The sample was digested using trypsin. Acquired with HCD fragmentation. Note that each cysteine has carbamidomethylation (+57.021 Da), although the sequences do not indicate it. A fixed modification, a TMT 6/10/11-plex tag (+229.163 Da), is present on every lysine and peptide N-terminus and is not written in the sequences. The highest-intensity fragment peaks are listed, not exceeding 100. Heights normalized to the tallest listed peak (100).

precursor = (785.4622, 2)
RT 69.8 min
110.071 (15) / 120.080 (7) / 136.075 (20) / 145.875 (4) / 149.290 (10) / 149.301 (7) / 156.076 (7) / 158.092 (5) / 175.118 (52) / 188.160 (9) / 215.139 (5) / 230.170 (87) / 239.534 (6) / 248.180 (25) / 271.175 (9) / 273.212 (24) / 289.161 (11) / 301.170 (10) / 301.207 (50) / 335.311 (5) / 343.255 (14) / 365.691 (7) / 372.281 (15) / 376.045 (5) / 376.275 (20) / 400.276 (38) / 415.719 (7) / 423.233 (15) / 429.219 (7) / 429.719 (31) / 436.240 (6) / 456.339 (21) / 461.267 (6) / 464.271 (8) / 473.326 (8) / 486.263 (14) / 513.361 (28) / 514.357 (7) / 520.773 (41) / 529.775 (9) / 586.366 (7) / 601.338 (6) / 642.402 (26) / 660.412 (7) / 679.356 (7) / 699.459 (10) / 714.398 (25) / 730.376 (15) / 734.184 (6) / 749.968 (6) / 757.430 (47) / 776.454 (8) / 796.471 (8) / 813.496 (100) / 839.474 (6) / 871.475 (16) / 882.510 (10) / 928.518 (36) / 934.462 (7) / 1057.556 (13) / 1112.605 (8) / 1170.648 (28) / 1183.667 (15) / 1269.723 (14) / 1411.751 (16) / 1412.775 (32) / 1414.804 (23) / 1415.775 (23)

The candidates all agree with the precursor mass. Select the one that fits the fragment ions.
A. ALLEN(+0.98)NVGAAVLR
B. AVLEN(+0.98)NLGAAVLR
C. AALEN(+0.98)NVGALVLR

The answer is AVLEN(+0.98)NLGAAVLR, option B.

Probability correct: 99%
Peaks accounted for: y8 (813.496), cleaved tag (230.170), y1 (175.118), b1 (301.207), b5 (757.430), y10-NH3++ (520.773), b2 (400.276), y9 (928.518), b3 (513.361), y11 (1170.648), b4 (642.402), a1 (273.212), b6 (871.475), a2 (372.281), b10 (1183.667), y12 (1269.723), y10 (1057.556), y7 (699.459), y2-NH3 (271.175), y8-NH3 (796.471), b9 (1112.605), p-H2O++ (776.454), y6 (586.366), y1-NH3 (158.092)